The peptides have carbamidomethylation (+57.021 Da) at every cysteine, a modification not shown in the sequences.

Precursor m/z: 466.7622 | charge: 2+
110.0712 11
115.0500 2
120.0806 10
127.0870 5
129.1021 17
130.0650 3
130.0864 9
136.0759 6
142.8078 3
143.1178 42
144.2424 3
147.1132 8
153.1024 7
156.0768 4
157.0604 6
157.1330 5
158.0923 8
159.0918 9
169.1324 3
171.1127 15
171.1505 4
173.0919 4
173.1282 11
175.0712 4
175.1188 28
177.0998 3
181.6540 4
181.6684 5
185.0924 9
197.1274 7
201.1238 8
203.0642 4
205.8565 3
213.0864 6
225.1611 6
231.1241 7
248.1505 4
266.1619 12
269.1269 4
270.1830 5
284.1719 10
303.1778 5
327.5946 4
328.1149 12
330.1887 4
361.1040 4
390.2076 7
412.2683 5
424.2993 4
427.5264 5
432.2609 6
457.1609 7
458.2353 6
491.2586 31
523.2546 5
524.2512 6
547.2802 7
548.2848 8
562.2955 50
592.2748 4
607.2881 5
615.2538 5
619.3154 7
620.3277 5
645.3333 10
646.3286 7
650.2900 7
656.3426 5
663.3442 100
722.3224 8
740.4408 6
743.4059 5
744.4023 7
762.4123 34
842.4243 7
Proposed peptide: GLVTATSQR
Posterior probability: 99%
Mods: none
Monoisotopic mass: 931.5087 Da
Matched intensity: 51%
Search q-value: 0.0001
Protein: Phosphate acetyltransferase (pta, P9WHP1)
Residues: 323-331
Taxon: Mycobacterium tuberculosis
Observed mass: 931.510 Da
Residues whose order the peaks leave open: G1-L2
Peak identities: 175.1188 y1, 303.1778 y2, 390.2076 y3, 491.2586 y4, 562.2955 y5, 663.3442 y6, 762.4123 y7, 171.1127 b2, 270.1830 b3, 158.0923 y1-NH3, 645.3333 y6-H2O, 744.4023 y7-H2O, 153.1024 b2-H2O, 143.1178 a2, 173.0919 internal TA, 173.1282 internal VT-CO, 201.1238 internal VT

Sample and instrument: organism=Mycobacterium tuberculosis H37Rv. Protein cleavage by trypsin. Recorded on Orbitrap Eclipse.